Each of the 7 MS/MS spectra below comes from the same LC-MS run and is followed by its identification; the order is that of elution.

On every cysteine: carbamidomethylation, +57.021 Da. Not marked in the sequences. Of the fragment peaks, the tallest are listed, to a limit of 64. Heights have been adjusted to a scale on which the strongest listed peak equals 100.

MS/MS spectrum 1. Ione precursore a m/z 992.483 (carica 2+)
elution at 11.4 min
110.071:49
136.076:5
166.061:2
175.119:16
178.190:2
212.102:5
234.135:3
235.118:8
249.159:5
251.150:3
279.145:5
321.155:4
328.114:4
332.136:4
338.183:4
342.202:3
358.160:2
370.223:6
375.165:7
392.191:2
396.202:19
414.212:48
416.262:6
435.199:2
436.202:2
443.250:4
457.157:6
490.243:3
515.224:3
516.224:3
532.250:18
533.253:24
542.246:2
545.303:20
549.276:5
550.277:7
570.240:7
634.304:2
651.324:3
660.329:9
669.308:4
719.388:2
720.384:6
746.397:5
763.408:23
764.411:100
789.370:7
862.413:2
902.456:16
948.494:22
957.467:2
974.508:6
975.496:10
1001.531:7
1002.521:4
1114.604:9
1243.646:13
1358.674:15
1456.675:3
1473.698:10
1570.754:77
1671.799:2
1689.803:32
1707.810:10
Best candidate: YIHPDDELVLEDELQR (near certain)
Calculated monoisotopic mass: 1982.9585 Da
Explained intensity: 57%
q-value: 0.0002
Neutral mass: 1982.951 Da
Ion assignments:
110.071:49 <Imm-H>
136.076:5 <Imm-Y>
166.061:2 <unknown>
175.119:16 <y1>
178.190:2 <unknown>
212.102:5 <unknown>
234.135:3 <unknown>
235.118:8 <internal-HP>
249.159:5 <a2>
251.150:3 <internal-IH>
279.145:5 <unknown>
321.155:4 <unknown>
328.114:4 <internal-PDD>
332.136:4 <unknown>
338.183:4 <unknown>
342.202:3 <internal-ELV>
358.160:2 <internal-DEL>
370.223:6 <unknown>
375.165:7 <unknown>
392.191:2 <unknown>
396.202:19 <b3-H2O>
414.212:48 <b3>
416.262:6 <y3>
435.199:2 <unknown>
436.202:2 <unknown>
443.250:4 <unknown>
457.157:6 <internal-PDDE>
490.243:3 <unknown>
515.224:3 <unknown>
516.224:3 <unknown>
532.250:18 <unknown>
533.253:24 <unknown>
542.246:2 <unknown>
545.303:20 <y4>
549.276:5 <unknown>
550.277:7 <unknown>
570.240:7 <internal-PDDEL>
634.304:2 <unknown>
651.324:3 <unknown>
660.329:9 <y5>
669.308:4 <internal-PDDELV>
719.388:2 <unknown>
720.384:6 <unknown>
746.397:5 <unknown>
763.408:23 <unknown>
764.411:100 <unknown>
789.370:7 <y6>
862.413:2 <unknown>
902.456:16 <y7>
948.494:22 <unknown>
957.467:2 <unknown>
974.508:6 <unknown>
975.496:10 <unknown>
1001.531:7 <y8>
1002.521:4 <unknown>
1114.604:9 <y9>
1243.646:13 <y10>
1358.674:15 <y11>
1456.675:3 <y12-NH3>
1473.698:10 <y12>
1570.754:77 <y13>
1671.799:2 <unknown>
1689.803:32 <y14-H2O>
1707.810:10 <y14>

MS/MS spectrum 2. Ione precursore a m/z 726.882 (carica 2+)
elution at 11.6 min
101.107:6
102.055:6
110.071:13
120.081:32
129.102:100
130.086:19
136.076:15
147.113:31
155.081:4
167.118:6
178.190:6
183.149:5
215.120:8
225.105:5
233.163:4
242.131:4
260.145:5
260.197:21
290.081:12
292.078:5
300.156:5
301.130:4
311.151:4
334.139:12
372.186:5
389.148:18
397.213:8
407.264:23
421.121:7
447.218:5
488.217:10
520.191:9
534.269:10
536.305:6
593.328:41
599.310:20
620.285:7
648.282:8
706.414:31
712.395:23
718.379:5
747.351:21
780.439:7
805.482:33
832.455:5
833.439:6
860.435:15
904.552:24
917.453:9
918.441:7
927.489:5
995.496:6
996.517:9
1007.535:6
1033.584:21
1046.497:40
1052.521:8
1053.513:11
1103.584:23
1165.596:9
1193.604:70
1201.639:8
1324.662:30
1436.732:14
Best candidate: KMCEVVLGEFLK (near certain)
Calculated monoisotopic mass: 1451.7516 Da
Explained intensity: 64%
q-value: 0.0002
Neutral mass: 1451.749 Da
Ion assignments:
101.107:6 <a1>
102.055:6 <Imm-E>
110.071:13 <unknown>
120.081:32 <Imm-F>
129.102:100 <y1-H2O>
130.086:19 <y1-NH3>
136.076:15 <unknown>
147.113:31 <y1>
155.081:4 <unknown>
167.118:6 <unknown>
178.190:6 <unknown>
183.149:5 <unknown>
215.120:8 <unknown>
225.105:5 <unknown>
233.163:4 <unknown>
242.131:4 <b2-H2O>
260.145:5 <b2>
260.197:21 <y2>
290.081:12 <internal-CE>
292.078:5 <internal-MC>
300.156:5 <internal-LGE>
301.130:4 <unknown>
311.151:4 <unknown>
334.139:12 <internal-GEF>
372.186:5 <unknown>
389.148:18 <internal-CEV>
397.213:8 <unknown>
407.264:23 <y3>
421.121:7 <internal-MCE>
447.218:5 <unknown>
488.217:10 <internal-CEVV>
520.191:9 <internal-MCEV>
534.269:10 <unknown>
536.305:6 <y4>
593.328:41 <y5>
599.310:20 <unknown>
620.285:7 <a5>
648.282:8 <b5>
706.414:31 <y6>
712.395:23 <unknown>
718.379:5 <unknown>
747.351:21 <b6>
780.439:7 <unknown>
805.482:33 <y7>
832.455:5 <unknown>
833.439:6 <unknown>
860.435:15 <b7>
904.552:24 <y8>
917.453:9 <b8>
918.441:7 <unknown>
927.489:5 <unknown>
995.496:6 <unknown>
996.517:9 <unknown>
1007.535:6 <unknown>
1033.584:21 <y9>
1046.497:40 <b9>
1052.521:8 <unknown>
1053.513:11 <unknown>
1103.584:23 <unknown>
1165.596:9 <unknown>
1193.604:70 <unknown>
1201.639:8 <unknown>
1324.662:30 <y11>
1436.732:14 <unknown>

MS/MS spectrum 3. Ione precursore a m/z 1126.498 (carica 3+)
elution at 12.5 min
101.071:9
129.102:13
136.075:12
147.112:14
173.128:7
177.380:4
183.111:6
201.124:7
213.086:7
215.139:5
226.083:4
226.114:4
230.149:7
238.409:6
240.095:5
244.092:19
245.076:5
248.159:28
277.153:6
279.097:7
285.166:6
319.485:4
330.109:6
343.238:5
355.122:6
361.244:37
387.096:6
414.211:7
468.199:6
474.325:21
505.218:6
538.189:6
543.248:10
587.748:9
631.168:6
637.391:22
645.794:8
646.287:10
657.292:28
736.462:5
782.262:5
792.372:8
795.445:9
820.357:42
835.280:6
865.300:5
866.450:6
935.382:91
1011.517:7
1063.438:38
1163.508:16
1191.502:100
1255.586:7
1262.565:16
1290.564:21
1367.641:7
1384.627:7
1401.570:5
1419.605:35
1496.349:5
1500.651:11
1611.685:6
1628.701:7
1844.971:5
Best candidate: RQEENYDQQVEMSLQDEDECDVYILTK (near certain)
Calculated monoisotopic mass: 3376.4711 Da
Explained intensity: 81%
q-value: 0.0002
Neutral mass: 3376.472 Da
Ion assignments:
101.071:9 <Imm-Q>
129.102:13 <y1-H2O>
136.075:12 <Imm-Y>
147.112:14 <y1>
173.128:7 <internal-SL-CO>
177.380:4 <unknown>
183.111:6 <internal-SL-H2O>
201.124:7 <internal-SL>
213.086:7 <unknown>
215.139:5 <internal-LT>
226.083:4 <internal-EN-H2O>
226.114:4 <unknown>
230.149:7 <y2-H2O>
238.409:6 <unknown>
240.095:5 <unknown>
244.092:19 <internal-EN>
245.076:5 <internal-DE>
248.159:28 <y2>
277.153:6 <internal-YI>
279.097:7 <internal-YD>
285.166:6 <b2>
319.485:4 <unknown>
330.109:6 <unknown>
343.238:5 <y3-H2O>
355.122:6 <unknown>
361.244:37 <y3>
387.096:6 <unknown>
414.211:7 <b3>
468.199:6 <b7 2+>
474.325:21 <y4>
505.218:6 <unknown>
538.189:6 <unknown>
543.248:10 <b4>
587.748:9 <b9-NH3 2+>
631.168:6 <unknown>
637.391:22 <y5>
645.794:8 <b10 2+>
646.287:10 <unknown>
657.292:28 <b5>
736.462:5 <y6>
782.262:5 <unknown>
792.372:8 <unknown>
795.445:9 <unknown>
820.357:42 <b6>
835.280:6 <unknown>
865.300:5 <unknown>
866.450:6 <unknown>
935.382:91 <b7>
1011.517:7 <y8>
1063.438:38 <b8>
1163.508:16 <a9>
1191.502:100 <b9>
1255.586:7 <y10>
1262.565:16 <a10>
1290.564:21 <b10>
1367.641:7 <unknown>
1384.627:7 <y11>
1401.570:5 <unknown>
1419.605:35 <b11>
1496.349:5 <unknown>
1500.651:11 <unknown>
1611.685:6 <unknown>
1628.701:7 <unknown>
1844.971:5 <unknown>

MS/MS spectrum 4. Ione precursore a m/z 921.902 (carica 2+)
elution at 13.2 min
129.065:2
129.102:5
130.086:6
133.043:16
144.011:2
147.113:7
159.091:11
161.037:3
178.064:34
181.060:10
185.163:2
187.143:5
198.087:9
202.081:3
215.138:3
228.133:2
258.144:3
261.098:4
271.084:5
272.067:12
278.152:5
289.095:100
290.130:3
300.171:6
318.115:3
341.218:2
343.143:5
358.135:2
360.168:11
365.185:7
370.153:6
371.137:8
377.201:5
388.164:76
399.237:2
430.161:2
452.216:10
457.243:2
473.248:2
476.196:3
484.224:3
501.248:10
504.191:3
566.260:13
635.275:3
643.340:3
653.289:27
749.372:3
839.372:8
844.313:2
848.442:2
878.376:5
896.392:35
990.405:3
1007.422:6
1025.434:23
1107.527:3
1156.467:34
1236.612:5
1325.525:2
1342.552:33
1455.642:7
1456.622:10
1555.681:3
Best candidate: CQVLWMEGWSNSSMK (near certain)
Calculated monoisotopic mass: 1841.7899 Da
Explained intensity: 79%
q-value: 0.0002
Neutral mass: 1841.789 Da
Ion assignments:
129.065:2 <unknown>
129.102:5 <y1-H2O>
130.086:6 <y1-NH3>
133.043:16 <a1>
144.011:2 <unknown>
147.113:7 <y1>
159.091:11 <Imm-W>
161.037:3 <unknown>
178.064:34 <unknown>
181.060:10 <unknown>
185.163:2 <unknown>
187.143:5 <unknown>
198.087:9 <unknown>
202.081:3 <internal-SN>
215.138:3 <unknown>
228.133:2 <internal-QV>
258.144:3 <unknown>
261.098:4 <a2>
271.084:5 <b2-H2O>
272.067:12 <b2-NH3>
278.152:5 <y2>
289.095:100 <b2>
290.130:3 <unknown>
300.171:6 <internal-LW>
318.115:3 <unknown>
341.218:2 <internal-QVL>
343.143:5 <unknown>
358.135:2 <unknown>
360.168:11 <a3>
365.185:7 <y3>
370.153:6 <b3-H2O>
371.137:8 <b3-NH3>
377.201:5 <unknown>
388.164:76 <b3>
399.237:2 <internal-VLW>
430.161:2 <unknown>
452.216:10 <y4>
457.243:2 <unknown>
473.248:2 <unknown>
476.196:3 <unknown>
484.224:3 <b4-NH3>
501.248:10 <b4>
504.191:3 <internal-WMEG>
566.260:13 <y5>
635.275:3 <y6-H2O>
643.340:3 <unknown>
653.289:27 <y6>
749.372:3 <unknown>
839.372:8 <y7>
844.313:2 <unknown>
848.442:2 <unknown>
878.376:5 <y8-H2O>
896.392:35 <y8>
990.405:3 <unknown>
1007.422:6 <y9-H2O>
1025.434:23 <y9>
1107.527:3 <unknown>
1156.467:34 <y10>
1236.612:5 <unknown>
1325.525:2 <y11-NH3>
1342.552:33 <y11>
1455.642:7 <y12>
1456.622:10 <unknown>
1555.681:3 <unknown>

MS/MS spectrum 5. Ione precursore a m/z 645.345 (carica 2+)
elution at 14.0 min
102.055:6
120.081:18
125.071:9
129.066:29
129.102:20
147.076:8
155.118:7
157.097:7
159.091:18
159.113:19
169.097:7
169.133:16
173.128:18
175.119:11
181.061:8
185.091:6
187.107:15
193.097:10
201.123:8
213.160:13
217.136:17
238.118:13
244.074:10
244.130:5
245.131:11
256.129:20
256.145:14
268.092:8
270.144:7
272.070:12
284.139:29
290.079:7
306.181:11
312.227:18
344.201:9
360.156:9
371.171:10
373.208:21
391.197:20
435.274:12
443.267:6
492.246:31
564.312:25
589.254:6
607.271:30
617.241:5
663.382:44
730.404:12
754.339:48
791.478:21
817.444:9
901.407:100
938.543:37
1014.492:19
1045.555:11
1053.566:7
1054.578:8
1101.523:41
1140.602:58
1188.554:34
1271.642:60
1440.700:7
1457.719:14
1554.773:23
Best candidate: LMDISPFLPEK (very likely)
Calculated monoisotopic mass: 1288.6737 Da
Explained intensity: 10%
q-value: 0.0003
Neutral mass: 1288.675 Da
Ion assignments:
102.055:6 <Imm-E>
120.081:18 <Imm-F>
125.071:9 <unknown>
129.066:29 <unknown>
129.102:20 <y1-H2O>
147.076:8 <unknown>
155.118:7 <unknown>
157.097:7 <unknown>
159.091:18 <unknown>
159.113:19 <unknown>
169.097:7 <unknown>
169.133:16 <unknown>
173.128:18 <unknown>
175.119:11 <unknown>
181.061:8 <unknown>
185.091:6 <unknown>
187.107:15 <unknown>
193.097:10 <unknown>
201.123:8 <unknown>
213.160:13 <unknown>
217.136:17 <a2>
238.118:13 <unknown>
244.074:10 <unknown>
244.130:5 <unknown>
245.131:11 <b2>
256.129:20 <unknown>
256.145:14 <unknown>
268.092:8 <unknown>
270.144:7 <unknown>
272.070:12 <unknown>
284.139:29 <unknown>
290.079:7 <unknown>
306.181:11 <unknown>
312.227:18 <unknown>
344.201:9 <unknown>
360.156:9 <b3>
371.171:10 <unknown>
373.208:21 <y3>
391.197:20 <unknown>
435.274:12 <unknown>
443.267:6 <unknown>
492.246:31 <unknown>
564.312:25 <unknown>
589.254:6 <unknown>
607.271:30 <unknown>
617.241:5 <unknown>
663.382:44 <unknown>
730.404:12 <unknown>
754.339:48 <unknown>
791.478:21 <unknown>
817.444:9 <y7>
901.407:100 <unknown>
938.543:37 <unknown>
1014.492:19 <unknown>
1045.555:11 <y9>
1053.566:7 <unknown>
1054.578:8 <unknown>
1101.523:41 <unknown>
1140.602:58 <unknown>
1188.554:34 <unknown>
1271.642:60 <unknown>
1440.700:7 <unknown>
1457.719:14 <unknown>
1554.773:23 <unknown>
Looks chimeric with: ECSPWMSDFKVEFLR (3+, m/z 644.30): 175.119 [y1], 290.079 [b2], 435.274 [y3], 564.312 [y4], 663.382 [y5], 791.478 [y6], 938.543 [y7], 1053.566 [y8], 1140.602 [y9], 1271.642 [y10], 1457.719 [y11], 1554.773 [y12]

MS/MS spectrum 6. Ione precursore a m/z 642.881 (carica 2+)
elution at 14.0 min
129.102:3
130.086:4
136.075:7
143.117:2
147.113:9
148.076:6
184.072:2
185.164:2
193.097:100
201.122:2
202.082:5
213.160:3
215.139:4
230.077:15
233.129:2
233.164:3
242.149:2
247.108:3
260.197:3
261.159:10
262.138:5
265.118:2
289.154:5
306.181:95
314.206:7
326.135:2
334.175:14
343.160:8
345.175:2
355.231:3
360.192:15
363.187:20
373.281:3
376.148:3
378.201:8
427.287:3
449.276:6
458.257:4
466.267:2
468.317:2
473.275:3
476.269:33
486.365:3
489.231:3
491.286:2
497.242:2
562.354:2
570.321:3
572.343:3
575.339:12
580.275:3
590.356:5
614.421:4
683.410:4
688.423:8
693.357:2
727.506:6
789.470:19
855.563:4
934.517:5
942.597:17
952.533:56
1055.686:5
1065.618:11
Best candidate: NDLSQLQLLIK (very likely)
Calculated monoisotopic mass: 1283.7449 Da
Explained intensity: 15%
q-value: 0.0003
Neutral mass: 1283.747 Da
Ion assignments:
129.102:3 <y1-H2O>
130.086:4 <y1-NH3>
136.075:7 <unknown>
143.117:2 <unknown>
147.113:9 <y1>
148.076:6 <unknown>
184.072:2 <unknown>
185.164:2 <unknown>
193.097:100 <unknown>
201.122:2 <unknown>
202.082:5 <a2>
213.160:3 <unknown>
215.139:4 <unknown>
230.077:15 <b2>
233.129:2 <unknown>
233.164:3 <unknown>
242.149:2 <unknown>
247.108:3 <unknown>
260.197:3 <y2>
261.159:10 <unknown>
262.138:5 <unknown>
265.118:2 <unknown>
289.154:5 <unknown>
306.181:95 <unknown>
314.206:7 <unknown>
326.135:2 <b3-NH3>
334.175:14 <unknown>
343.160:8 <b3>
345.175:2 <unknown>
355.231:3 <unknown>
360.192:15 <unknown>
363.187:20 <unknown>
373.281:3 <y3>
376.148:3 <unknown>
378.201:8 <unknown>
427.287:3 <unknown>
449.276:6 <unknown>
458.257:4 <unknown>
466.267:2 <unknown>
468.317:2 <unknown>
473.275:3 <unknown>
476.269:33 <unknown>
486.365:3 <y4>
489.231:3 <unknown>
491.286:2 <unknown>
497.242:2 <unknown>
562.354:2 <unknown>
570.321:3 <unknown>
572.343:3 <unknown>
575.339:12 <unknown>
580.275:3 <unknown>
590.356:5 <unknown>
614.421:4 <y5>
683.410:4 <unknown>
688.423:8 <unknown>
693.357:2 <unknown>
727.506:6 <y6>
789.470:19 <unknown>
855.563:4 <y7>
934.517:5 <unknown>
942.597:17 <y8>
952.533:56 <unknown>
1055.686:5 <y9>
1065.618:11 <unknown>

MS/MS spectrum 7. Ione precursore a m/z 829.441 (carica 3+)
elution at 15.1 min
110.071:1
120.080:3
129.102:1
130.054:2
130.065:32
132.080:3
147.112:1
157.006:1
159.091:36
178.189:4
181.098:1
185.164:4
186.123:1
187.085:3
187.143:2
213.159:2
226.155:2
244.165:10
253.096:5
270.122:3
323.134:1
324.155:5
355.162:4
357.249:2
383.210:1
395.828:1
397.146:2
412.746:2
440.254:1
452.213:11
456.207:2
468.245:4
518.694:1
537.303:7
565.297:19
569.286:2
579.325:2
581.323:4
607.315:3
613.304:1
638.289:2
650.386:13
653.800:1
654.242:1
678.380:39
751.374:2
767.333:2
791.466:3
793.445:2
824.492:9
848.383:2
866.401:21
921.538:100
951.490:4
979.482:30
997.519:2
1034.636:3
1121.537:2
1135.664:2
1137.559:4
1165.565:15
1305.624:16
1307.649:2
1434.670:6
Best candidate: LVEQHGSDIWWTLPPEQLLPK (near certain)
Calculated monoisotopic mass: 2485.3005 Da
Explained intensity: 73%
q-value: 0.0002
Neutral mass: 2485.301 Da
Ion assignments:
110.071:1 <Imm-H>
120.080:3 <unknown>
129.102:1 <y1-H2O>
130.054:2 <unknown>
130.065:32 <unknown>
132.080:3 <unknown>
147.112:1 <y1>
157.006:1 <unknown>
159.091:36 <Imm-W>
178.189:4 <unknown>
181.098:1 <unknown>
185.164:4 <a2>
186.123:1 <unknown>
187.085:3 <unknown>
187.143:2 <unknown>
213.159:2 <b2>
226.155:2 <y2-H2O>
244.165:10 <y2>
253.096:5 <unknown>
270.122:3 <unknown>
323.134:1 <unknown>
324.155:5 <b6-NH3 2+>
355.162:4 <internal-PEQ>
357.249:2 <y3>
383.210:1 <unknown>
395.828:1 <unknown>
397.146:2 <internal-HGSD>
412.746:2 <y7 2+>
440.254:1 <unknown>
452.213:11 <internal-PPEQ>
456.207:2 <unknown>
468.245:4 <internal-PEQL>
518.694:1 <unknown>
537.303:7 <unknown>
565.297:19 <internal-PPEQL>
569.286:2 <unknown>
579.325:2 <a5>
581.323:4 <unknown>
607.315:3 <b5>
613.304:1 <unknown>
638.289:2 <unknown>
650.386:13 <unknown>
653.800:1 <unknown>
654.242:1 <unknown>
678.380:39 <internal-PPEQLL>
751.374:2 <b7>
767.333:2 <unknown>
791.466:3 <unknown>
793.445:2 <unknown>
824.492:9 <y7>
848.383:2 <b8-H2O>
866.401:21 <b8>
921.538:100 <y8>
951.490:4 <a9>
979.482:30 <b9>
997.519:2 <unknown>
1034.636:3 <y9>
1121.537:2 <unknown>
1135.664:2 <y10>
1137.559:4 <y19 2+>
1165.565:15 <b10>
1305.624:16 <unknown>
1307.649:2 <unknown>
1434.670:6 <b12-H2O>

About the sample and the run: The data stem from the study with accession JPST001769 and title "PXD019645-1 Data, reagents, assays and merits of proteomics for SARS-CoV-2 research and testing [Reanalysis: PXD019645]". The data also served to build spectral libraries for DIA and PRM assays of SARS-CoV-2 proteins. Proteolytic enzyme: trypsin. Source instrument: Orbitrap Fusion Lumos.